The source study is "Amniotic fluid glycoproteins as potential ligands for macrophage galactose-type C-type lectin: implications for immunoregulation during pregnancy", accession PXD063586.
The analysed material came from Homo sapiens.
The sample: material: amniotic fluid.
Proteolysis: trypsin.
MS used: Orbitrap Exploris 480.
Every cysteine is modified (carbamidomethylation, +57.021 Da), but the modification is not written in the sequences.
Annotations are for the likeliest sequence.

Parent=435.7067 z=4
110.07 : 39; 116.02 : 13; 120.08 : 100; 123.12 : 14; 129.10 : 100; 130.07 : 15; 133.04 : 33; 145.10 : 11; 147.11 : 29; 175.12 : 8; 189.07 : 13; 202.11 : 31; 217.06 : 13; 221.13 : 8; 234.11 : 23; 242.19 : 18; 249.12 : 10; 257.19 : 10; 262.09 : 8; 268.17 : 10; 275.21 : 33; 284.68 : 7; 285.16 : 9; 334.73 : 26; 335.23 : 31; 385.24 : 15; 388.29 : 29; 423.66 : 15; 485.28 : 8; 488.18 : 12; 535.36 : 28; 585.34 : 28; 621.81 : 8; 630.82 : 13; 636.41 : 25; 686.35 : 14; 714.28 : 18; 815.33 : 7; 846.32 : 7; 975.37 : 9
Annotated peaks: 147.11: y1 | 275.21: y2 | 388.29: y3 | 535.36: y4 | 636.41: y5 | 630.82: y10 2+ | 262.09: b2 | 846.32: b7 | 423.66: b7 2+ | 975.37: b8 | 488.18: b8 2+ | 129.10: y1-H2O | 621.81: y10-H2O 2+ | 133.04: a1 | 221.13: internal TF-CO | 242.19: internal LK | 249.12: internal TF | 110.07: immonium H | 120.08: immonium F
Top candidate: CTAFHDNEETFLKK
Chance of being right: 99%
Molecular formula: C76H114N20O25S
Precursor mass error: -0.4 ppm
Share of listed intensity explained: 62%
Bond coverage: 9 of 13
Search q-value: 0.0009
From protein: Albumin (ALB, P02768)
Location: 148-161
Protein's organism: Homo sapiens
Measured neutral mass: 1738.798 Da
Cleavage: one end was not made by the enzyme
Order not fixed by the main ion series: C1-T2, A3-F4, H5-N7